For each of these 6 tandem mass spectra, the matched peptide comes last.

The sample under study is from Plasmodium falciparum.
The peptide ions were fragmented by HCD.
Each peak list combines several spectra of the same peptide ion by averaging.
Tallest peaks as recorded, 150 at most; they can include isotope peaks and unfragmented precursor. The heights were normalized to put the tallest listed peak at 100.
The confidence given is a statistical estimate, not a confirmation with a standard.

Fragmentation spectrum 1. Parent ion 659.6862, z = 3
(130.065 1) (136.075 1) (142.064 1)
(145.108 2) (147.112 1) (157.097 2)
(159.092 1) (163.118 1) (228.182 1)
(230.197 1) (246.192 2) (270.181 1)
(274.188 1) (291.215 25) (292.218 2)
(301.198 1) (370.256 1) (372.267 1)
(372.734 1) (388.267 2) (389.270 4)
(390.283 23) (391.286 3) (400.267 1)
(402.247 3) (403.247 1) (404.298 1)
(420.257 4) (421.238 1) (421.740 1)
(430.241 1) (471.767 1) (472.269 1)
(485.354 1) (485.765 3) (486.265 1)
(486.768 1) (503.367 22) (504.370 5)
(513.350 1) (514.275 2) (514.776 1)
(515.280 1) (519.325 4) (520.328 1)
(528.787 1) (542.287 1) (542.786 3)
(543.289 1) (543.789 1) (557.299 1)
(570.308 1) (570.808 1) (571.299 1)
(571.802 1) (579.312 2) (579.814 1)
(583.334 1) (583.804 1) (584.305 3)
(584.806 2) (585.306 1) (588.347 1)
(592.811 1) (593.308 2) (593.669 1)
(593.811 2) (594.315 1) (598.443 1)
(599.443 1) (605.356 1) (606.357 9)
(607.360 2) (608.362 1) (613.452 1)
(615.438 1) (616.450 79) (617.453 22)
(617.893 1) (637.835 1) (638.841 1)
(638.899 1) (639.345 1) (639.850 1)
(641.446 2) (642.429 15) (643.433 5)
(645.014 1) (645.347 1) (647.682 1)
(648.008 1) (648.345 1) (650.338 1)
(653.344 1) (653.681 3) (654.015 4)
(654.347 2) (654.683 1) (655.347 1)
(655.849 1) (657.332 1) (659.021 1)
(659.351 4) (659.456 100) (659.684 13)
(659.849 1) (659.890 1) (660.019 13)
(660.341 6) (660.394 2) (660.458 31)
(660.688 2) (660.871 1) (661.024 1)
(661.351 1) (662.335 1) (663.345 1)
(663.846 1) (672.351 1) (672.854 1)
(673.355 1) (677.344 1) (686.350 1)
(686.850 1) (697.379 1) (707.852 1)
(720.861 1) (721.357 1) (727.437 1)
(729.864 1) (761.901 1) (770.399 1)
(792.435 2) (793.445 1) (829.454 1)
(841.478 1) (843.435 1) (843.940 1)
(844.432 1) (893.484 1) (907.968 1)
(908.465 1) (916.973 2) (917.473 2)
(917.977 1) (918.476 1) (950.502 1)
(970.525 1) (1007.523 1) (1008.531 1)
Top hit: [iTRAQ4plex]-FYK[iTRAQ4plex]NEGGTWSVEK[iTRAQ4plex]
Match probability: 0.99
Intensity explained: 25%
Bond coverage: 12 of 12
Peaks accounted for: 136.075: Imm-Y | 145.108: cleaved tag | 159.092: Imm-W | 274.188: y1-NH3 | 291.215: y1 | 292.218: y1 iso1 | 402.247: y2-H2O | 403.247: y2-H2O iso1 | 420.257: y2 | 485.765: b5++ | 486.265: b5++ iso1 | 486.768: b5++ iso2 | 514.275: b6++ | 514.776: b6++ iso1 | 515.280: b6++ iso2 | 519.325: y3 | 520.328: y3 iso1 | 542.786: b7++ | 543.289: b7++ iso1 | 543.789: b7++ iso2 | 584.305: b8-H2O++ | 584.806: b8-H2O++ iso1 | 585.306: b8-H2O++ iso2 | 588.347: y4-H2O | 593.308: b8++ | 593.811: b8++ iso1 | 594.315: b8++ iso2 | 606.357: y4 | 607.360: y4 iso1 | 608.362: y4 iso2 | 653.681: precursor-H2O+++ | 654.015: precursor-H2O+++ iso1 | 654.347: precursor-H2O+++ iso2 | 654.683: precursor-H2O+++ iso3 | 659.684: precursor+++ | 660.019: precursor+++ iso1 | 677.344: b9-H2O++ | 686.350: b9++ | 686.850: b9++ iso1 | 720.861: b10-H2O++ | 721.357: b10-H2O++ iso1 | 727.437: b3 | 729.864: b10++ | 761.901: y11++ | 770.399: b11-H2O++ | 792.435: y5 | 793.445: y5 iso1 | 841.478: b4 | 843.435: y12++ | 843.940: y12++ iso1 | 844.432: y12++ iso2 | 893.484: y6 | 950.502: y7 | 970.525: b5 | 1007.523: y8 | 1008.531: y8 iso1

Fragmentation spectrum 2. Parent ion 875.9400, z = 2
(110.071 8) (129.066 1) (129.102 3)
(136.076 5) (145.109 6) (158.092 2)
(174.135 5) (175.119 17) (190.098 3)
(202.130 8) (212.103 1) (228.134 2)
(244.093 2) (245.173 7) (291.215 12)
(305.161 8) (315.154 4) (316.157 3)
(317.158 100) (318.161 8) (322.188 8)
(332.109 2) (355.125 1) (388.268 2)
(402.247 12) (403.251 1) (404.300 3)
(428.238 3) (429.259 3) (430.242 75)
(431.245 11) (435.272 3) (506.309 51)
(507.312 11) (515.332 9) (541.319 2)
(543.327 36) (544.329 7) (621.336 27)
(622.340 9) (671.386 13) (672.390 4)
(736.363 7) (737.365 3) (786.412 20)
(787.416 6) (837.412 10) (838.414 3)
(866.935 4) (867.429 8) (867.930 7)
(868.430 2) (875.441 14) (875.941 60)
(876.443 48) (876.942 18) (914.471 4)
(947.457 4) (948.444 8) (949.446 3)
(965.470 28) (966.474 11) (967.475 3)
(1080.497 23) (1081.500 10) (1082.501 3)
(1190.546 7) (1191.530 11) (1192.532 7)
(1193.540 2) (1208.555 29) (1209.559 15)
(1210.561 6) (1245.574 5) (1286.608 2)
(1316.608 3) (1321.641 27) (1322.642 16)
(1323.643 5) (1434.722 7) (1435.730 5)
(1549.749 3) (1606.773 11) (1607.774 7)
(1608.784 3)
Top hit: [iTRAQ4plex]-GDIIQDQTDDAIFR
Match probability: 0.99
Intensity explained: 90%
Bond coverage: 13 of 13
Peaks accounted for: 145.109: cleaved tag | 158.092: y1-NH3 | 174.135: a1 | 175.119: y1 | 202.130: b1 | 244.093: internal QD | 305.161: y2-NH3 | 317.158: b2 | 318.161: b2 iso1 | 322.188: y2 | 332.109: internal TDD | 402.247: a3 | 403.251: a3 iso1 | 430.242: b3 | 431.245: b3 iso1 | 435.272: y3 | 506.309: y4 | 507.312: y4 iso1 | 515.332: a4 | 543.327: b4 | 544.329: b4 iso1 | 621.336: y5 | 622.340: y5 iso1 | 671.386: b5 | 672.390: b5 iso1 | 736.363: y6 | 737.365: y6 iso1 | 786.412: b6 | 787.416: b6 iso1 | 837.412: y7 | 838.414: y7 iso1 | 866.935: precursor-H2O++ | 867.429: precursor-NH3++ | 867.930: precursor-NH3++ iso1 | 868.430: precursor-NH3++ iso2 | 875.941: precursor++ | 876.443: precursor++ iso1 | 876.942: precursor++ iso2 | 914.471: b7 | 947.457: y8-H2O | 948.444: y8-NH3 | 949.446: y8-NH3 iso1 | 965.470: y8 | 966.474: y8 iso1 | 967.475: y8 iso2 | 1080.497: y9 | 1081.500: y9 iso1 | 1082.501: y9 iso2 | 1190.546: y10-H2O | 1191.530: y10-NH3 | 1192.532: y10-NH3 iso1 | 1193.540: y10-NH3 iso2 | 1208.555: y10 | 1209.559: y10 iso1 | 1210.561: y10 iso2 | 1245.574: b10 | 1316.608: b11 | 1321.641: y11 | 1322.642: y11 iso1 | 1323.643: y11 iso2 | 1434.722: y12 | 1435.730: y12 iso1 | 1549.749: y13

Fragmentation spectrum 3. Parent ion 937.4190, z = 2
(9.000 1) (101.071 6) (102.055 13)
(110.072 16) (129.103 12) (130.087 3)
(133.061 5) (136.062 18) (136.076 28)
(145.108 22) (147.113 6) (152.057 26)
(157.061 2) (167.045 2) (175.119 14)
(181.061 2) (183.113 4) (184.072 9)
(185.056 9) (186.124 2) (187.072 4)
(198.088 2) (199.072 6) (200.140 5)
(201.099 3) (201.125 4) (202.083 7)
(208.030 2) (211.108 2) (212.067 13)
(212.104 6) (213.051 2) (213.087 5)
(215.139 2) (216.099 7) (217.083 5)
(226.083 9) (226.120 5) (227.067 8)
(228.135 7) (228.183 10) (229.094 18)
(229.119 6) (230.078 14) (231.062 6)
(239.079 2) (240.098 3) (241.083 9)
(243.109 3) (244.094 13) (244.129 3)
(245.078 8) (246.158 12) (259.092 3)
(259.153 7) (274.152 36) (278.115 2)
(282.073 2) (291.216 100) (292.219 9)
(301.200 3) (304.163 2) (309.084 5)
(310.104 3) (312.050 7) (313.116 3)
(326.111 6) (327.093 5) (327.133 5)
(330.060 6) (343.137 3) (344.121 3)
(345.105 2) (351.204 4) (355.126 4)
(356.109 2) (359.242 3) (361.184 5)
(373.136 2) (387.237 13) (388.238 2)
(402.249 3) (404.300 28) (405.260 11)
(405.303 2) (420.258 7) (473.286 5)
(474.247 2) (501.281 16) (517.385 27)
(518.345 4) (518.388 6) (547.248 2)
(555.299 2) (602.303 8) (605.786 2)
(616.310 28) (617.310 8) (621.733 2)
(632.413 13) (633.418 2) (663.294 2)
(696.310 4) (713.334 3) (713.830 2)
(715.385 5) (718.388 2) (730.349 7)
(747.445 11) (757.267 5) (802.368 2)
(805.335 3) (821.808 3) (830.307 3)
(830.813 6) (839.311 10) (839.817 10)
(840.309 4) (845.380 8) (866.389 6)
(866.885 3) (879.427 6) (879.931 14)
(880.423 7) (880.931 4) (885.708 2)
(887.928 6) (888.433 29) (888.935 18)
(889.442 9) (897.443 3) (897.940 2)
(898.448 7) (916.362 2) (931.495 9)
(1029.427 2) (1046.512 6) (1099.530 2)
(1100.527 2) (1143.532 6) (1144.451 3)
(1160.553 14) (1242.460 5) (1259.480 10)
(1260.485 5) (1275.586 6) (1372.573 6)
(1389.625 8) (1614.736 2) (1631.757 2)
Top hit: [iTRAQ4plex]-EINDNDS[Phospho]DDDLIK[iTRAQ4plex]
Match probability: 0.99
Intensity explained: 48%
Bond coverage: 11 of 12
Peaks accounted for: 102.055: Imm-E | 145.108: cleaved tag | 200.140: internal IN-CO | 201.125: internal DL-CO | 202.083: internal ND-CO | 228.135: internal IN | 229.119: internal DL | 230.078: internal ND | 231.062: internal DD | 246.158: a1 | 274.152: b1 | 291.216: y1 | 292.219: y1 iso1 | 344.121: internal NDN | 345.105: internal DND | 359.242: a2 | 387.237: b2 | 388.238: b2 iso1 | 404.300: y2 | 405.303: y2 iso1 | 473.286: a3 | 501.281: b3 | 517.385: y3 | 518.388: y3 iso1 | 616.310: b4 | 617.310: b4 iso1 | 632.413: y4 | 633.418: y4 iso1 | 730.349: b5 | 747.445: y5 | 845.380: b6 | 888.433: precursor-H3PO4++ | 888.935: precursor-H3PO4++ iso1 | 889.442: precursor-H3PO4++ iso2 | 931.495: y7-H3PO4 | 1046.512: y8-H3PO4 | 1160.553: y9-H3PO4 | 1259.480: b10-H3PO4 | 1260.485: b10-H3PO4 iso1 | 1275.586: y10-H3PO4 | 1372.573: b11-H3PO4 | 1389.625: y11-H3PO4

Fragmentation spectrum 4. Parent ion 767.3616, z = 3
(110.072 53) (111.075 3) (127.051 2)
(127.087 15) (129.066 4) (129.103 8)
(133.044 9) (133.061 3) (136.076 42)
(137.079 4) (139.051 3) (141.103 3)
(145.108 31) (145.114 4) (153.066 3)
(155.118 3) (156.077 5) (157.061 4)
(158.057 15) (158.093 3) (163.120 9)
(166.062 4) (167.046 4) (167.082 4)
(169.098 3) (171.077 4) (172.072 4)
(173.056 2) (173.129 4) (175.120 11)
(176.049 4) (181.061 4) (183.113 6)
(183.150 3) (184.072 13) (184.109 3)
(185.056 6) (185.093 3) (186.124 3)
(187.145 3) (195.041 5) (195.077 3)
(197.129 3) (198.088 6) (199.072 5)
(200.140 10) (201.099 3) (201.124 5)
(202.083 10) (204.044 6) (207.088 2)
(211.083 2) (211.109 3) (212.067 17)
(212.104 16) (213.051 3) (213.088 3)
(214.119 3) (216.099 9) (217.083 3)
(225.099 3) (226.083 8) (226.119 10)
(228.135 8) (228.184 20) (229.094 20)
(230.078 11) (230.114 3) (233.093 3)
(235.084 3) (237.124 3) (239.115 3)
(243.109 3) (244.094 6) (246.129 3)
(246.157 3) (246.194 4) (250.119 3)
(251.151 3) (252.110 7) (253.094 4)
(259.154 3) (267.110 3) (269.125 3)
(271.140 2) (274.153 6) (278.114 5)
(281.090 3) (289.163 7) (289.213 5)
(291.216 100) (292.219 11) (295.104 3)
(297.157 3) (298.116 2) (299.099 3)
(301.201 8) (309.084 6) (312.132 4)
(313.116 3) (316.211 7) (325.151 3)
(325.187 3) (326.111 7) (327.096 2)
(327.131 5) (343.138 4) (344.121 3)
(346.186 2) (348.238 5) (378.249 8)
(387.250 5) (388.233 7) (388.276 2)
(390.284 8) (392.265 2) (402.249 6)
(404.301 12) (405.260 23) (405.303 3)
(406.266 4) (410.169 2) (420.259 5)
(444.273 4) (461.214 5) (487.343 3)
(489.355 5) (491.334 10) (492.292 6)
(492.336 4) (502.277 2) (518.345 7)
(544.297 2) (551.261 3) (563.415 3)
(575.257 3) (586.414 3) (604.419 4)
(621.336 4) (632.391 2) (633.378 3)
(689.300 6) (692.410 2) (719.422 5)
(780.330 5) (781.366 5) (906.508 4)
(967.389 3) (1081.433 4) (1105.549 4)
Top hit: [iTRAQ4plex]-EYNNDTC[Carbamidomethyl]PNDTISNINK[iTRAQ4plex]
Match probability: 0.90
Intensity explained: 29%
Bond coverage: 8 of 16
Peaks accounted for: 133.044: Imm-C(cam) | 136.076: Imm-Y | 137.079: Imm-Y iso1 | 145.108: cleaved tag | 246.157: a1 | 274.153: b1 | 291.216: y1 | 292.219: y1 iso1 | 327.131: internal PND | 344.121: internal NND | 387.250: y2-H2O | 388.233: y2-NH3 | 405.260: y2 | 406.266: y2 iso1 | 518.345: y3 | 551.261: b3 | 621.336: y10-H2O++ | 632.391: y4 | 719.422: y5 | 780.330: b5

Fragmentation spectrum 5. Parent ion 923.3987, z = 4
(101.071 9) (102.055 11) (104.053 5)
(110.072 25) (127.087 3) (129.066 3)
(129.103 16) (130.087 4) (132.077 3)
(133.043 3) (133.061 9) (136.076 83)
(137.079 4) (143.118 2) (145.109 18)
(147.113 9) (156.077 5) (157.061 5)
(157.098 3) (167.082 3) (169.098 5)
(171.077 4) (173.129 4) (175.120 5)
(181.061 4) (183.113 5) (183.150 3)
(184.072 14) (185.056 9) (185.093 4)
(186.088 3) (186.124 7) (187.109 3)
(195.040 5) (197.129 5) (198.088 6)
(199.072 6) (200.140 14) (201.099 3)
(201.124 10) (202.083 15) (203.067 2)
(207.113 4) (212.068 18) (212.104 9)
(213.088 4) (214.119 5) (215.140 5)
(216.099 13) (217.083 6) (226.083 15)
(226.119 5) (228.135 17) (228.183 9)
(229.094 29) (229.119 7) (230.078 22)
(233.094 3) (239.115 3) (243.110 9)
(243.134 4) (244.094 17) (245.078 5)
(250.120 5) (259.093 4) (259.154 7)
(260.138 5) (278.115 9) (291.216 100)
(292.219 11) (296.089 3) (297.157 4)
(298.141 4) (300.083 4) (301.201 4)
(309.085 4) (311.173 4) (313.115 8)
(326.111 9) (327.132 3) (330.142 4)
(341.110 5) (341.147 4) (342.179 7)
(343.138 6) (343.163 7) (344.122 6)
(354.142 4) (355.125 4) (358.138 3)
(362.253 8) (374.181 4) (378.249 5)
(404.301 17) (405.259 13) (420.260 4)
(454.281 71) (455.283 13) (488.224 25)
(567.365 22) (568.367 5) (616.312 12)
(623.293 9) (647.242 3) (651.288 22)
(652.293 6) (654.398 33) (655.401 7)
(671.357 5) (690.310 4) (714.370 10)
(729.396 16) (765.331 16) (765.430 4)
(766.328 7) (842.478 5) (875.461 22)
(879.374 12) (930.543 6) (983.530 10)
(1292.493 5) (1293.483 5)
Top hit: [iTRAQ4plex]-DNNYNNNDDSFYNYDTHEDNVSNQSIYK[iTRAQ4plex]
Match probability: 0.90
Intensity explained: 46%
Bond coverage: 11 of 27
Peaks accounted for: 101.071: Imm-Q | 102.055: Imm-E | 110.072: Imm-H | 136.076: Imm-Y | 137.079: Imm-Y iso1 | 145.109: cleaved tag | 260.138: b1 | 291.216: y1 | 292.219: y1 iso1 | 330.142: internal SNQ | 343.138: internal NNN | 344.122: internal NND | 354.142: internal DTH | 374.181: b2 | 454.281: y2 | 455.283: y2 iso1 | 488.224: b3 | 567.365: y3 | 568.367: y3 iso1 | 623.293: a4 | 651.288: b4 | 652.293: b4 iso1 | 654.398: y4 | 655.401: y4 iso1 | 765.331: b5 | 765.430: y5-NH3 | 766.328: b5 iso1 | 879.374: b6 | 983.530: y7 | 1292.493: b10-H2O | 1293.483: b10-H2O iso1

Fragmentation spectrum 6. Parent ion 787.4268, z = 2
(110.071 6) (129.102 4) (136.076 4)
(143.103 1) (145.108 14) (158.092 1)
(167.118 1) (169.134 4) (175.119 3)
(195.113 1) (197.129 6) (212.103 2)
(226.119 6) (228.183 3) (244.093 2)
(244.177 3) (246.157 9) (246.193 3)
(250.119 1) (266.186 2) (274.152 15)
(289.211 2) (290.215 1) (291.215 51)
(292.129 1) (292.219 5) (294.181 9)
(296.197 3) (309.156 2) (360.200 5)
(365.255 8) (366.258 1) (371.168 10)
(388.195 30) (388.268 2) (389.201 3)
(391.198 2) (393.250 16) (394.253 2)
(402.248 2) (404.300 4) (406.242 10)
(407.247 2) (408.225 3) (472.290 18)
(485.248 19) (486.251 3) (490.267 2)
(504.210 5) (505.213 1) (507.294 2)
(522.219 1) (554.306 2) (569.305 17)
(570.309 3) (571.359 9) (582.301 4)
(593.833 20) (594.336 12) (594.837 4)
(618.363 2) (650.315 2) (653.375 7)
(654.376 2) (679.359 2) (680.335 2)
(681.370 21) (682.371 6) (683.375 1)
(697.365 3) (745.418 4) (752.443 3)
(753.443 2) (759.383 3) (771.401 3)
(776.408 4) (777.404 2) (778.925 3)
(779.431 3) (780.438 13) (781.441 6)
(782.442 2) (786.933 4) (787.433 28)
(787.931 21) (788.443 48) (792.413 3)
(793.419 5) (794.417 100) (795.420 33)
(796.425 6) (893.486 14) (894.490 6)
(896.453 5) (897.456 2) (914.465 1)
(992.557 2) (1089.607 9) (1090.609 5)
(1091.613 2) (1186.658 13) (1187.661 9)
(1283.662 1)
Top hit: [iTRAQ4plex]-ENPPVVPQYDK[iTRAQ4plex]
Match probability: 0.99
Intensity explained: 79%
Bond coverage: 10 of 10
Peaks accounted for: 136.076: Imm-Y | 145.108: cleaved tag | 167.118: internal PP-CO | 169.134: internal PV-CO | 195.113: internal PP | 197.129: internal PV | 212.103: internal NP | 226.119: internal PQ | 246.157: a1 | 274.152: b1 | 291.215: y1 | 292.129: internal QY | 292.219: y1 iso1 | 294.181: internal PPV | 296.197: internal PVV | 309.156: internal NPP | 360.200: a2 | 371.168: b2-NH3 | 388.195: b2 | 389.201: b2 iso1 | 393.250: internal PPVV | 394.253: internal PPVV iso1 | 406.242: y2 | 407.247: y2 iso1 | 408.225: internal NPPV | 485.248: b3 | 486.251: b3 iso1 | 504.210: internal PQYD | 505.213: internal PQYD iso1 | 554.306: a4 | 569.305: y3 | 570.309: y3 iso1 | 582.301: b4 | 593.833: y9++ | 594.336: y9++ iso1 | 594.837: y9++ iso2 | 618.363: internal PPVVPQ | 653.375: a5 | 654.376: a5 iso1 | 679.359: y4-H2O | 680.335: y4-NH3 | 681.370: b5 | 682.371: b5 iso1 | 683.375: b5 iso2 | 697.365: y4 | 752.443: a6 | 753.443: a6 iso1 | 776.408: y5-H2O | 777.404: y5-H2O iso1 | 780.438: b6 | 781.441: b6 iso1 | 782.442: b6 iso2 | 787.433: precursor++ | 787.931: precursor++ iso1 | 794.417: y5 | 795.420: y5 iso1 | 796.425: y5 iso2 | 893.486: y6 | 894.490: y6 iso1 | 992.557: y7 | 1089.607: y8 | 1090.609: y8 iso1 | 1091.613: y8 iso2 | 1186.658: y9 | 1187.661: y9 iso1